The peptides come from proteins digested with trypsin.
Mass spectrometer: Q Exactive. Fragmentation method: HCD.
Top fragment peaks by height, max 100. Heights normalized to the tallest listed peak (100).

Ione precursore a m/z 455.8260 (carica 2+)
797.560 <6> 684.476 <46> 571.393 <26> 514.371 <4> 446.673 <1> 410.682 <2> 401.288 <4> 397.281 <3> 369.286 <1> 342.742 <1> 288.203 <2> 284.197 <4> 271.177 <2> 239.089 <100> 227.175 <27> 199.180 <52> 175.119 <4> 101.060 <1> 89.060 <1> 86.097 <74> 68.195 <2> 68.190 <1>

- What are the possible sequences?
  LLLGLIIR [very high]

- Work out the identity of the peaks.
  m/z 86.097: Imm-L/I
m/z 175.119: y1
m/z 199.180: a2
m/z 227.175: b2
m/z 271.177: y2-17
m/z 284.197: internal-LLG
m/z 288.203: y2
m/z 342.742: y6^2+
m/z 369.286: a4
m/z 397.281: b4
m/z 401.288: y3
m/z 514.371: y4
m/z 571.393: y5
m/z 684.476: y6
m/z 797.560: y7

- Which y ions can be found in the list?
  y1, y2, y3, y4, y5, y6 and y7.